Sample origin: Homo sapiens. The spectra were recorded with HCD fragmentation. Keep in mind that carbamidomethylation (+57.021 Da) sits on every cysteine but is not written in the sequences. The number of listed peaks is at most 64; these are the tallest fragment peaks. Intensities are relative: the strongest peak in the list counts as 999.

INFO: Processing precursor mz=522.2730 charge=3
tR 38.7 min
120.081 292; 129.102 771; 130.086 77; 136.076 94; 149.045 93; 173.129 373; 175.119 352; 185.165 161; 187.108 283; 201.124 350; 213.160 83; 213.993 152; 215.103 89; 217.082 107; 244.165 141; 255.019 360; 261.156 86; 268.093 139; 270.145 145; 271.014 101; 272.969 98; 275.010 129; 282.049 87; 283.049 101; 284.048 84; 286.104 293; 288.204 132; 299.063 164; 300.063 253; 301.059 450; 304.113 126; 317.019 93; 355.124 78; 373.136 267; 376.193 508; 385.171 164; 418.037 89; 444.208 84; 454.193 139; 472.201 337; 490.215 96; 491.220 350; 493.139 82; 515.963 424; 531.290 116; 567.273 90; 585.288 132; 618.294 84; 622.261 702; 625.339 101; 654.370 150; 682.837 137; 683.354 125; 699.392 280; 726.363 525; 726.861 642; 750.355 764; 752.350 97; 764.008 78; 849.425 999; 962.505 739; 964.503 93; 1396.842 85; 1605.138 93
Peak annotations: 175.119 y1; 376.193 y3; 491.220 y4; 622.261 y5; 750.355 y6; 849.425 y7; 962.505 y8; 531.290 y9++; 625.339 y11++; 682.837 y12++; 726.363 y13++; 201.124 b2; 585.288 b6-H2O; 173.129 a2; 185.165 int VI-CO; 187.108 int SV; 213.160 int VI; 217.082 int DT; 286.104 int SDT-H2O; 304.113 int SDT; 726.861 y13++ iso1
Leading candidate: ISDTSVIVKMDNSR
Chance of being right: 99%
Lower-ranked matches: none
Chemical formula: C64H113N19O24S
Protein's organism: Homo sapiens
Neutral mass: 1563.797 Da
Residues whose order the peaks leave open: T4-S5, N12-S13